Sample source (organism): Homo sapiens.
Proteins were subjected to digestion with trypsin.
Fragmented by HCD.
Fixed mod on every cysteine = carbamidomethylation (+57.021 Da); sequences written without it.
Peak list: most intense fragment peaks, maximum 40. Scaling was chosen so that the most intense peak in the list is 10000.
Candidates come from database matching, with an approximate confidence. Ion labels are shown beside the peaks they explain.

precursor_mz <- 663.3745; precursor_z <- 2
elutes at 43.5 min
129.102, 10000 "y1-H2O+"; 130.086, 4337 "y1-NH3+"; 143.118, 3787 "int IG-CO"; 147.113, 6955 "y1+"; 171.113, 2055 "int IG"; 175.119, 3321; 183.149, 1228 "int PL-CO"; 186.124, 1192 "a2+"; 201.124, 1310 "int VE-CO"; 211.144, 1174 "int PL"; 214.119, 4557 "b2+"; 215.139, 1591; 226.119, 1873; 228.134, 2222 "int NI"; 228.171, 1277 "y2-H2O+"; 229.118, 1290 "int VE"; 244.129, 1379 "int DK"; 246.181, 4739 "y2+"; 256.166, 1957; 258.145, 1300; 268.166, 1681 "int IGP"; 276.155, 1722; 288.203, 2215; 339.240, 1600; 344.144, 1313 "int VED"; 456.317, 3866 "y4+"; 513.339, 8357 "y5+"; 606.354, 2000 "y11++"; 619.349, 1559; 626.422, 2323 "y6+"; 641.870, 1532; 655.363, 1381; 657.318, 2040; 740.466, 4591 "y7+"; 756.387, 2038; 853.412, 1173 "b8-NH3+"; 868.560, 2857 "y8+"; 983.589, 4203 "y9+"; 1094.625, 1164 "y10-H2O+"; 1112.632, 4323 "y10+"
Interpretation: [Carbamyl]-AVEDKNIGPLVK [almost certain, 99%]
Formula: C58H100N16O19 | Intensity explained: 78% | Taxon: Homo sapiens | Order not shown by the fragments: P9-L10